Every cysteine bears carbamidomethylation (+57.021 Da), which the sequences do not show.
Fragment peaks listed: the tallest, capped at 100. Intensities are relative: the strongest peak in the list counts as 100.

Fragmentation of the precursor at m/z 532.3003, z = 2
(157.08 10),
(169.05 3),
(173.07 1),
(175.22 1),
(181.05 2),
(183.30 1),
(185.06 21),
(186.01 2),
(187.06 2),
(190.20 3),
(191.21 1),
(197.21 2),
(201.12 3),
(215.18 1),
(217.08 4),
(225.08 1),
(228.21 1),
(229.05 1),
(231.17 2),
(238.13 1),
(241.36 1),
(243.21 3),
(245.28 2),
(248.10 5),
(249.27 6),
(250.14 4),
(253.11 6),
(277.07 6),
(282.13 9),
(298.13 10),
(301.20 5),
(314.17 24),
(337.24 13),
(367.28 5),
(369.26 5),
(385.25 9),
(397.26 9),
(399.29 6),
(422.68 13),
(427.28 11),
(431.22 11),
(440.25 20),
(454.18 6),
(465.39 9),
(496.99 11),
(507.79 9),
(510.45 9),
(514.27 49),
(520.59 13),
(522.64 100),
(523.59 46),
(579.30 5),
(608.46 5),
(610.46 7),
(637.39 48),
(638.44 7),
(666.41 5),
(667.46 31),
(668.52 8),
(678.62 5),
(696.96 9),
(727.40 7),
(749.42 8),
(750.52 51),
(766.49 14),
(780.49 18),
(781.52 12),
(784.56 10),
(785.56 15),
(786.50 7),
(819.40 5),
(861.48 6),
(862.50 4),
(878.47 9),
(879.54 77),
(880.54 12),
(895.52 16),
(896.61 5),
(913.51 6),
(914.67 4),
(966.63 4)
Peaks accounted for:
337.24  y3 +SVK[Label:2H(4)]
465.39  y4 +Q
637.39  y6 +DG
750.52  y7 +L
879.54  y8 +E
440.25  y8 2+
496.99  y9 2+ +L
185.06  b2 +AL
314.17  b3 +E
427.28  b4 +L
727.40  b7 +DGQ
913.51  b9 +SV
861.48  y8-H2O
431.22  y8-H2O 2+
895.52  b9-H2O
157.08  a2
399.29  a4
514.27  a5
638.44  y6 isotope
880.54  y8 isotope
914.67  b9 isotope
Potential peptides:
* ALELDGQSVK[Label:2H(4)]: confident, 99%
Precursor neutral mass: 1062.586 Da

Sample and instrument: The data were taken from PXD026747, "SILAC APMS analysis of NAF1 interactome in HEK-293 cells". Species sampled: Homo sapiens. Sample conditions: strain: Flp-In T-REx 293; material: cells; time: 3 h induction. The digest was prepared with trypsin. Spectrometer: LTQ Orbitrap Elite. Fragments were measured at unit resolution, so match them within 0.5 m/z.